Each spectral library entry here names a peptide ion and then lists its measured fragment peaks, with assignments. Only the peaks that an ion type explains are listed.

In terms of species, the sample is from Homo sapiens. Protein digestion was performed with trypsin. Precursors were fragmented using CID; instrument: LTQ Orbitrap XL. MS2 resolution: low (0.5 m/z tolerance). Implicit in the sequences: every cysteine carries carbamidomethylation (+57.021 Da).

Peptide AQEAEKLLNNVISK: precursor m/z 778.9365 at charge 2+
347.07; 602 [y3] / 529.07; 667 [b5] / 674.48; 733 [y6] / 679.66; 387 [y12^2+] / 743.42; 304 [y13^2+] / 900.57; 330 [y8] / 901.58; 186 [y8 isotope] / 1028.64; 561 [y9] / 1111.56; 379 [b10] / 1157.88; 737 [y10] /
1323.67; 1000 [b12] / 1340.67; 174 [y12-17] / 1357.72; 194 [y12]
Certainty: high, 99%